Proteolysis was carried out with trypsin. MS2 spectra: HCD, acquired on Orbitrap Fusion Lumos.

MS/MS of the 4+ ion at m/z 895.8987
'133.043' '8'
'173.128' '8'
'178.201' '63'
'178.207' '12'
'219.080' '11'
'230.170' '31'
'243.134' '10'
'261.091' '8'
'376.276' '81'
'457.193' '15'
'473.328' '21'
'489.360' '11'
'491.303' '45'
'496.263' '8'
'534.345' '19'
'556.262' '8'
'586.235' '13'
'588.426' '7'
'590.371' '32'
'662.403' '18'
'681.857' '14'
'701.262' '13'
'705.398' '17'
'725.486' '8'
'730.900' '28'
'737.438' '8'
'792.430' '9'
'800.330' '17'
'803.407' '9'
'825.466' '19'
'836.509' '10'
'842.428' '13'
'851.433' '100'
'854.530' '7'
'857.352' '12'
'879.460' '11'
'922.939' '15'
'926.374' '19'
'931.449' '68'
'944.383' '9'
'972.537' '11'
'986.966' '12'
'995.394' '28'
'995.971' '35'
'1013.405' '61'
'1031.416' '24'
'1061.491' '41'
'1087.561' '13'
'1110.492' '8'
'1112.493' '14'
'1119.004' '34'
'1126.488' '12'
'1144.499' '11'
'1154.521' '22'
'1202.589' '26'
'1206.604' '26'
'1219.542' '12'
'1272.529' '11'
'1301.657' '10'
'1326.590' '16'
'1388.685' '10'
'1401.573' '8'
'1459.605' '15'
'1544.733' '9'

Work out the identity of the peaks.
* 376.276 = y1 +K(tmt)
* 491.303 = y2 +D
* 590.371 = y3 +V
* 705.398 = y4 +D
* 792.430 = y5 +S
* 879.460 = y6 +S
* 1206.604 = y9 +PTE
* 681.857 = y10^2 +R
* 851.433 = y13^2 +PNQ
* 931.449 = y14^2 +C(cam)
* 995.971 = y15^2 +E
* 1061.491 = y16^2 +M
* 1119.004 = y17^2 +D
* 1154.521 = y18^2 +A
* 556.262 = b5
* 800.330 = b7 +ED
* 857.352 = b8 +G
* 944.383 = b9 +S
* 1031.416 = b10 +S
* 1144.499 = b11 +L
* 1459.605 = b14 +EAD
* 842.428 = y13-H2O^2
* 922.939 = y14-NH3^2
* 986.966 = y15-H2O^2
* 1110.492 = y17-NH3^2
* 926.374 = b9-H2O
* 1013.405 = b10-H2O
* 1126.488 = b11-H2O
* 243.134 = internal LE
* 261.091 = internal ME
* 457.193 = internal PTEE
* 496.263 = internal PNQR
* 586.235 = internal PTEEE
* 701.262 = internal PTEEED
* 133.043 = C(cam) immonium
* 230.170 = whole tag

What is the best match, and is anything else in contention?
VPTEEEDGSSLEADMEC(cam)PNQRPTESSDVDK(tmt)
P(correct): 95%
Alternative assignments: PVTEEEDGSSLEADMEC(cam)PNQRPTESSDVDK(tmt) 5%
These differ by one swap of neighbours.

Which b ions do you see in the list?
b5, b7, b8, b9, b10, b11 and b14.

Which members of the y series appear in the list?
y1, y2, y3, y4, y5, y6, y9, y10, y13, y14, y15, y16, y17 and y18.